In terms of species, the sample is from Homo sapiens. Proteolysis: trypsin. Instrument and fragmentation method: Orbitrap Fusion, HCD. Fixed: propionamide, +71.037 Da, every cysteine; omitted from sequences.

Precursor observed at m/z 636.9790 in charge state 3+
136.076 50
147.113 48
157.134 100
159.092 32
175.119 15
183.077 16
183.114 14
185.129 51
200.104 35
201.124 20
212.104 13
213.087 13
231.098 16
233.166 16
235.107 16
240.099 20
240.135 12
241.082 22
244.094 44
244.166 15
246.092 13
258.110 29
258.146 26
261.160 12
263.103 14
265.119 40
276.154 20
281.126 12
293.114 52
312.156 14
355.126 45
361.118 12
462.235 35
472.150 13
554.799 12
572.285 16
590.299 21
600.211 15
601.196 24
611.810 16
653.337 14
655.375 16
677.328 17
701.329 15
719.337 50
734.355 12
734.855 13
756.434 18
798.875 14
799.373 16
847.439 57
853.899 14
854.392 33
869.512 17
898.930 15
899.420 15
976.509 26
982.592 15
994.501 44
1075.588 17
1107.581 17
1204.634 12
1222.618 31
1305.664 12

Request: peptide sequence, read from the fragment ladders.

Precursor record: m/z 636.9790 | charge 3+ | neutral mass 1907.915 Da.

From the C-terminus, the y series, with water plus one proton (19.018) as its origin:
y1 147.113: +128.095 = K
y2 276.154: +129.041 = E
y3 462.235: +186.081 = W
y4 590.299: +128.064 = Q
y5 719.337: +129.038 = E
y6 847.439: +128.102 = K
y7 994.501: +147.062 = F
y8 1107.581: +113.080 = L/I
y9 1222.618: +115.037 = D
Remaining mass between the last y ion and MH+: 686.30 = residues not identified by this step

Putting the steps together: (686.30 Da)DLFKEQWEK. This is not a full sequence. L stands for leucine or isoleucine, which have the same mass.

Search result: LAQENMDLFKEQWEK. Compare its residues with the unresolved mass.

LAQENM accounts for the 686.30 gap (calc. 686.306).
Total: 1907.909 Da calculated, 1907.915 Da from the precursor.

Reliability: 99%
Peak annotations:
147.113,y1+ +K
276.154,y2+ +E
462.235,y3+ +W
590.299,y4+ +Q
719.337,y5+ +E
847.439,y6+ +K
994.501,y7+ +F
1107.581,y8+ +L
1222.618,y9+ +D
611.810,y9++
677.328,y10++ +M
734.355,y11++ +N
798.875,y12++ +E
185.129,b2+ +LA
258.146,y2-H2O+
572.285,y4-H2O+
701.329,y5-H2O+
853.899,y13-H2O++
854.392,y13-NH3++
157.134,a2+
200.104,internal AQ
233.166,internal LF-CO
240.099,internal QE-H2O
244.094,internal EN
246.092,internal NM
258.110,internal QE
261.160,internal LF
361.118,internal NMD
159.092,imm(W)
734.855,y11++ isotope
799.373,y12++ isotope